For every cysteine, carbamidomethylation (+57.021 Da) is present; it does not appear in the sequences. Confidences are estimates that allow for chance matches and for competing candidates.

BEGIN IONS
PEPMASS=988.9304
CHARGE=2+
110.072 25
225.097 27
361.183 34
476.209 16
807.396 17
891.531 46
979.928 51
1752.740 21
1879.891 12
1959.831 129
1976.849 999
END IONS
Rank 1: HSCQNQNSDVFALDEGR, 90%
Modifications: only the fixed ones; Formula: C79H121N27O31S; Calculated monoisotopic mass: 1975.8443 Da; Bond coverage: 4 of 16; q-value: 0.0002; Protein's organism: Homo sapiens; Precursor neutral mass: 1975.846 Da; Residues whose order the peaks leave open: H1-S2, C3-V10, F11-L13, E15-R17
Labelled peaks: 110.07 H immonium | 225.10 b(2) | 361.18 y(3) | 476.21 y(4) | 807.40 y(7) | 979.93 p-H2O++ | 1752.74 y(15) | 1976.85 p

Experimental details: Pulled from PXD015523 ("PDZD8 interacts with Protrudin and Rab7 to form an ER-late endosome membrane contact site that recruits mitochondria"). The sample analysed here came from Homo sapiens. Experimental condition: strain: HCT116; material: cells; treatment: DSP crosslinking; extract: immunoprecipitation, on-bead tryptic digest. Enzyme: trypsin. The peptides were measured on Q Exactive Plus. Fragment peaks have been charge-reduced to 1+ wherever their charge could be determined.